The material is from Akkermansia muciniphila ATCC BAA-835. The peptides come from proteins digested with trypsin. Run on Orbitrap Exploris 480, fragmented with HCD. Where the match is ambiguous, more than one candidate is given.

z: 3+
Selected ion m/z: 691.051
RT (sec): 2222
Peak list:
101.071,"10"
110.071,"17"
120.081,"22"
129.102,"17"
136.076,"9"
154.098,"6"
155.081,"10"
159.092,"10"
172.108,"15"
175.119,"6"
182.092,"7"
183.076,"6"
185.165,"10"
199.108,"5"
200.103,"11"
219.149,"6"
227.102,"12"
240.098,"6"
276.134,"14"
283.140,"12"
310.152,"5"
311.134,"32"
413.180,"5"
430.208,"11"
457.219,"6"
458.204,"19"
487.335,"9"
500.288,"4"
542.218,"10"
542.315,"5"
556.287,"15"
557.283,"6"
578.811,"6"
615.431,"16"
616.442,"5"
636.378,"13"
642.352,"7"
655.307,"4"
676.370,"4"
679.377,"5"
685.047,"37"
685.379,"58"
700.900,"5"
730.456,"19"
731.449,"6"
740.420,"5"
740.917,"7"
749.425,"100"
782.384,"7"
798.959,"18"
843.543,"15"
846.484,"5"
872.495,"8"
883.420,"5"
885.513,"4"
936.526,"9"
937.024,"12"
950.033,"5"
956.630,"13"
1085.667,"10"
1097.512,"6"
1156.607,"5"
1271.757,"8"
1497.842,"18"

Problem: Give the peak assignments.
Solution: a1+ 101.071, F immonium 120.081, y1-H2O+ 129.102, W immonium 159.092, a2+ 172.108, b2-H2O+ 182.092, b2-NH3+ 183.076, int PE-CO 199.108, b2+ 200.103, int PE 227.102, b3-NH3+ 240.098, int GAF 276.134, b4-H2O+ 310.152, b4-NH3+ 311.134, int PEW 413.180, b5-H2O+ 457.219, b5-NH3+ 458.204, y4+ 487.335, b6-H2O+ 556.287, y5+ 615.431, y10++ 636.378, int PEWEL 655.307, precursor-H2O+++ 685.047, precursor-NH3+++ 685.379, y11++ 700.900, y6+ 730.456, y12-H2O++ 740.420, y12-NH3++ 740.917, y12++ 749.425, b8-H2O+ 782.384, y13++ 798.959, y7+ 843.543, y14++ 872.495, y16++ 936.526, y16++ iso1 937.024, y8+ 956.630, y9+ 1085.667, b10-H2O+ 1097.512, y10+ 1271.757, y12+ 1497.842

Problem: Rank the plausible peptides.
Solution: QAGAFVPEWELLDKAIRK - secure

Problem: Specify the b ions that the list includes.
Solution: b2.

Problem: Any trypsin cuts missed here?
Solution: Cleavage was missed after K14 and R17, for a total of 2.

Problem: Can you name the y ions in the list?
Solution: y4, y5, y6, y7, y8, y9, y10, y11, y12, y13, y14 and y16.

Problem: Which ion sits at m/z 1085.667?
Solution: Assignment for m/z 1085.667: y9+, i.e. the last 9 residues (ELLDKAIRK), charge 1+.